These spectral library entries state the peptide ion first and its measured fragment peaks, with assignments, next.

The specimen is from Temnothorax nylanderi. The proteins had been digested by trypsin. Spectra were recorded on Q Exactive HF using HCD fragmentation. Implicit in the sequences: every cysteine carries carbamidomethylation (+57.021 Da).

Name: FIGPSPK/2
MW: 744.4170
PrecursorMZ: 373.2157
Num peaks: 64
84.045 24
84.081 77 K-NH3 immonium
85.011 21
86.097 999 L/I immonium
91.057 53
92.017 31
102.055 20
103.021 17
115.022 19
120.081 911 F immonium
127.087 54 internal GP-CO
129.102 123 y1-H2O
130.086 89 y1-NH3
136.075 18
143.118 344 internal IG-CO
147.113 323 y1
147.127 19
155.082 33 internal GP
157.098 21 internal PS-CO
171.113 54 internal IG
173.129 21
178.053 65
185.093 21 internal PS
199.108 41
199.181 117
210.025 17
215.139 27
221.031 39
224.104 17 internal GPS-H2O
226.156 91 y2-H2O
227.104 62
227.179 20
228.258 44
233.165 555 a2
240.135 21
242.113 25 internal GPS
243.133 22
244.166 517 y2
246.180 18
258.146 26
260.198 41
261.161 42 b2
276.155 50
285.010 92
287.008 155
313.190 20 y3-H2O
331.199 122 y3
347.228 51
355.070 256
357.068 150
375.235 17
410.241 18 y4-H2O
428.252 35 y4
442.228 19
443.233 36
460.240 39
460.312 26
461.243 71
467.263 30 y5-H2O
485.181 17
485.272 706 y5
573.325 45
574.329 152
598.354 147 y6
Confidence: near certain, 99%

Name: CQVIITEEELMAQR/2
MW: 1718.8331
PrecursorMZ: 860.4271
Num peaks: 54
159.091 80
160.043 243
167.093 67
171.076 71
175.120 113 y1
176.020 72
178.054 656
178.068 156
195.088 670
198.087 77
201.123 71
210.026 354
215.140 77 internal IT
228.266 361
258.143 105
260.043 99
272.071 103 b2-NH3
275.173 63
289.097 999 b2
289.136 86
294.156 326
360.165 101 a3
371.140 150 b3-NH3
374.215 96 y3
381.081 125
388.165 852 b3
423.201 258
501.251 206 b4
551.781 67
570.269 122
590.306 58
600.287 62
617.325 64
618.338 91 y5
668.313 64
738.566 62
747.379 115 y6
771.401 105 y13-H2O++
842.439 59
876.421 182 y7
877.446 63
987.465 80 y8-H2O
998.517 81
1005.469 238 y8
1084.520 71
1106.517 700 y9
1149.585 197
1150.571 165
1219.596 699 y10
1233.656 69
1296.663 68
1332.681 534 y11
1425.710 95
1431.758 294 y12
Confidence: near certain, 99%

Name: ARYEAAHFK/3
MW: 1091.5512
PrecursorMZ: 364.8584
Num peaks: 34
120.081 84 F immonium
129.102 397 y1-H2O
136.077 178 Y immonium
147.113 425 y1
160.043 73
170.051 69
178.053 168
188.381 61
197.389 66
209.104 136
211.029 74
211.120 146 b2-NH3
216.102 70
218.808 63
224.555 73
226.155 105
228.146 153 b2
228.250 118
228.279 110
244.166 604
272.141 103
285.133 99
329.511 93
329.840 71
356.722 83
391.208 108 b3
414.219 218 y3-NH3
431.240 75 y3
486.203 999
514.767 72
520.254 157 b4
591.290 90 b5
601.367 182
662.318 104 b6
Confidence: near certain, 99%

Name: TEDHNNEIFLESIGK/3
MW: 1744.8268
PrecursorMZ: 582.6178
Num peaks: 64
160.043 172
169.098 50
173.130 48
175.119 84
176.020 85
178.053 999
185.165 402
186.123 70 y2-H2O
194.031 49
200.140 113
203.020 92
203.103 160 a2
204.134 299 y2
210.025 410
213.160 206
215.140 87
217.082 65
219.017 69
228.252 186
228.284 101
231.097 64 b2
233.165 239
243.135 57
249.159 51
260.040 84
261.160 163
312.155 92 internal LES-H2O
317.219 152 y3
330.168 99 internal LES
356.640 69
371.009 64
390.203 57 internal EIF
403.147 52
404.250 230 y4
406.660 115
412.146 49 b7-NH3++
420.661 110 b7++
454.303 211
459.223 107
483.185 77 b4
515.285 48 y5-H2O
533.294 290 y5
597.224 53 b5
610.220 104
621.306 53
646.375 392 y6
711.271 213 b6
731.378 49
736.335 57
737.330 68
783.865 50
793.444 447 y7
812.316 49 a7
822.304 56 b7-H2O
823.289 130 b7-NH3
837.380 147
838.384 151
840.312 648 b7
950.455 119
951.467 244
953.405 137 b8
954.531 81
1089.507 48
1100.478 54 b9
Confidence: near certain, 99%